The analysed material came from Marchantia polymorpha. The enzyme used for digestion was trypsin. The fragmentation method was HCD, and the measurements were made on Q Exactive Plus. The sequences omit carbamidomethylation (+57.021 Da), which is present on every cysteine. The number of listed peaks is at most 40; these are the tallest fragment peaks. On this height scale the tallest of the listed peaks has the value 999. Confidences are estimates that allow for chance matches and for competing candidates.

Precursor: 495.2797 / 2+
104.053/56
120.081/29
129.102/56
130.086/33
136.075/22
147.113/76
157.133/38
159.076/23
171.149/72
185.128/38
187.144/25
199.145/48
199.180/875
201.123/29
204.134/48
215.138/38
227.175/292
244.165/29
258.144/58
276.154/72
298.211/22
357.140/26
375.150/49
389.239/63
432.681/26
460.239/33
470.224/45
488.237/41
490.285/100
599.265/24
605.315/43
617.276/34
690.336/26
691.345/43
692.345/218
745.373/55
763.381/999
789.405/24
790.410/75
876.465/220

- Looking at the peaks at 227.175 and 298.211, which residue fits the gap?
  For a gap of 71.036, the match is alanine (A), with residue mass 71.037.

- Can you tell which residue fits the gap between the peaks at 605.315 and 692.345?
  With a residue mass of 87.032, serine (S) matches the gap of 87.030.

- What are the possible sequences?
  LLASDTLEK - 99%

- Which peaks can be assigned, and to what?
  y1-H2O 129.102, y1-NH3 130.086, y1 147.113, int(LA-CO) 157.133, int(AS) 159.076, int(LA) 185.128, int(TL-CO) 187.144, a2 199.180, int(TL) 215.138, b2 227.175, y2-H2O 258.144, y2 276.154, b3 298.211, int(ASDT) 375.150, y3 389.239, y4 490.285, y5 605.315, y6 692.345, y7-H2O 745.373, y7 763.381, y8 876.465

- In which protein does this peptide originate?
  Flavodoxin-like domain-containing protein (AXG93_1052s1090, A0A176VWM7), residues 234 to 242; it is shared, with other genes numbering 1.

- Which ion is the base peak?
  That peak, m/z 763.381, is y7: the last 7 residues (ASDTLEK), charge 1+.

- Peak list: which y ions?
  y1, y2, y3, y4, y5, y6, y7 and y8.